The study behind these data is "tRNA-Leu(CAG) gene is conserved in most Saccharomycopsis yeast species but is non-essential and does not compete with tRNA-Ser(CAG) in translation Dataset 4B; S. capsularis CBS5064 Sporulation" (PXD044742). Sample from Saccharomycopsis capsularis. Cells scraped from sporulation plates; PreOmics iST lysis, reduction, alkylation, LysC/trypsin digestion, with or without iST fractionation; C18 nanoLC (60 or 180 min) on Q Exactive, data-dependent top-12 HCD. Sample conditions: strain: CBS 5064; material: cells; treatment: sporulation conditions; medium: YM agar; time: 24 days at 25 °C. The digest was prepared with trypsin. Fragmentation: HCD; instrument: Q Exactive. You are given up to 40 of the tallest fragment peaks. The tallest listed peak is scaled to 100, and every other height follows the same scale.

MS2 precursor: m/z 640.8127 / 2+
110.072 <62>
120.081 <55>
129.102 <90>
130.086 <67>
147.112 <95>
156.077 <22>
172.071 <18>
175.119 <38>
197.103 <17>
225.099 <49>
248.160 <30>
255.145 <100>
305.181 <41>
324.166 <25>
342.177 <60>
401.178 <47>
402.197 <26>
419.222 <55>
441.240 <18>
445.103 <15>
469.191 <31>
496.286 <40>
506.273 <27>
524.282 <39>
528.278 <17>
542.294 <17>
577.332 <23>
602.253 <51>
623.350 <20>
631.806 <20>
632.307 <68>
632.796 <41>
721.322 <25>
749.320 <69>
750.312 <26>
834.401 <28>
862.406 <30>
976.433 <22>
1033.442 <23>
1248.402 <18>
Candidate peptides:
1) REDSNFINGTK | confident, 99%
Formula: C53H85N17O20
Calculated mass: 1279.6157 Da
Backbone bonds with an ion: 7 of 10
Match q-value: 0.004
Observed mass: 1279.611 Da
Residues whose order the peaks leave open: R1-D3, S4-N5
Peak labels:
| m/z | ion |
|---|---|
| 120.081 | Imm-F |
| 129.102 | y(1)-H2O |
| 130.086 | y(1)-NH3 |
| 147.112 | y(1) |
| 172.071 | int. NG |
| 248.160 | y(2) |
| 305.181 | y(3) |
| 401.178 | b(3) |
| 402.197 | y(4)-NH3 |
| 419.222 | y(4) |
| 602.253 | b(5) |
| 631.806 | precursor-H2O++ |
| 632.307 | precursor-NH3++ |
| 721.322 | a(6) |
| 749.320 | b(6) |
| 862.406 | b(7) |